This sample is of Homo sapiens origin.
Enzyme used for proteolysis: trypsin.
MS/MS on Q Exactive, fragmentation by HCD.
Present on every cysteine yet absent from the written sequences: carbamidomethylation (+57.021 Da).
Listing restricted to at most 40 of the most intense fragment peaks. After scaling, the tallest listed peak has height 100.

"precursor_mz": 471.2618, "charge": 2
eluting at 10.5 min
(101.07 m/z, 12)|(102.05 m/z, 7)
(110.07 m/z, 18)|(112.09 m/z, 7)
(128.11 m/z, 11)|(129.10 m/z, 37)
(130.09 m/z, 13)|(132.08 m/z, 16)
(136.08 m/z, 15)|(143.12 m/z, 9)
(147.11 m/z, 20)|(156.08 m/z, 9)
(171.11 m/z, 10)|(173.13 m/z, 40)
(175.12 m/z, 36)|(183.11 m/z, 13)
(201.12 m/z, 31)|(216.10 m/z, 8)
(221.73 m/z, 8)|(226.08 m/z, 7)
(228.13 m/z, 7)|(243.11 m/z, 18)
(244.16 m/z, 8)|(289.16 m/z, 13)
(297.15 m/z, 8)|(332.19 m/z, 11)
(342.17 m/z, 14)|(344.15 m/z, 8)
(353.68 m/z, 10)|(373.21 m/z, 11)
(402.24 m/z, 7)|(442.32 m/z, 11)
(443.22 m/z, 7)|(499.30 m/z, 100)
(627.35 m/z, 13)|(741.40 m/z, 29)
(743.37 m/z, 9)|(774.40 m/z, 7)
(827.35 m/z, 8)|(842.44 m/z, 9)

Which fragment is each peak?
immonium Q 101.07 | immonium R-17 112.09 | int. IG-28 143.12 | int. IG 171.11 | a2 173.13 | y1 175.12 | b2-18 183.11 | b2 201.12 | int. TN 216.10 | int. IGG 228.13 | int. NQ 243.11 | y3 289.16 | b3-18 297.15 | int. TNQ 344.15 | y4 402.24 | b4 443.22 | y5 499.30 | y6 627.35 | y7 741.40 | y8 842.44

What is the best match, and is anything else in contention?
VTNQPIGGR
How sure: 0.99
Other possibilities: none in contention

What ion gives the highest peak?
m/z 499.30 = y5; the last 5 residues (PIGGR), charge 1+.